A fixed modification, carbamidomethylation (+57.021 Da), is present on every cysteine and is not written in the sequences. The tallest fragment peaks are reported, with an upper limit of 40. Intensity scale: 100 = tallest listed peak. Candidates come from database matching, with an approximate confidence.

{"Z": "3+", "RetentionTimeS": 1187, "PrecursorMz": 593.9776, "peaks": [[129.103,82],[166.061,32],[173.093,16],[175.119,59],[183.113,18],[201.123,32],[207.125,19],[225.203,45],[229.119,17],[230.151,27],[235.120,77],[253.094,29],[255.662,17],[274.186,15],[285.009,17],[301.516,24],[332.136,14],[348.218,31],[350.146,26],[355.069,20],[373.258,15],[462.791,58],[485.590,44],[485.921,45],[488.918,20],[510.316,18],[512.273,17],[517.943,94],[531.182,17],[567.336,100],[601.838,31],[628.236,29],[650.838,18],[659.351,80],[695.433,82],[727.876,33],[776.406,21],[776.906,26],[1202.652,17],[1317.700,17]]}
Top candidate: IDPHDYDTKKGHVVR - almost certain
Modified residues: none | Formula: C78H122N24O24 | Matched intensity: 78% | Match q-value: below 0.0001 | Protein match: Translation initiation factor IF-3 (infC, A0ABY6I2H1) | Residues: 117-131 | Neutral mass: 1778.911 Da | Order not shown by the fragments: I1-D2, Y6-D7, T8-K9
Matched peaks: {"y1": 175.12, "a2": 201.12, "internal PH-CO": 207.13, "b2": 229.12, "internal TK": 230.15, "internal PH": 235.12, "internal HD": 253.09, "y4^2+": 255.66, "y2": 274.19, "y6^2+": 348.22, "internal DPH": 350.15, "y3": 373.26, "y8^2+": 462.79, "y12^3+": 485.59, "y12^3+ isotope": 485.92, "y4": 510.32, "y13^3+": 517.94, "internal HDYD": 531.18, "y5": 567.34, "y10^2+": 601.84, "internal PHDYD": 628.24, "y11-NH3^2+": 650.84, "y11^2+": 659.35, "y6": 695.43, "y12^2+": 727.88, "y13^2+": 776.41, "y13^2+ isotope": 776.91, "y10": 1202.65, "y11": 1317.70}

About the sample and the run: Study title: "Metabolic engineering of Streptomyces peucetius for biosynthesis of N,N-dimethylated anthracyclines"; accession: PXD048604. Sample organism: Streptomyces peucetius subsp. caesius. Digestion was done with trypsin. The instrument was Q Exactive HF, and the fragmentation method was HCD.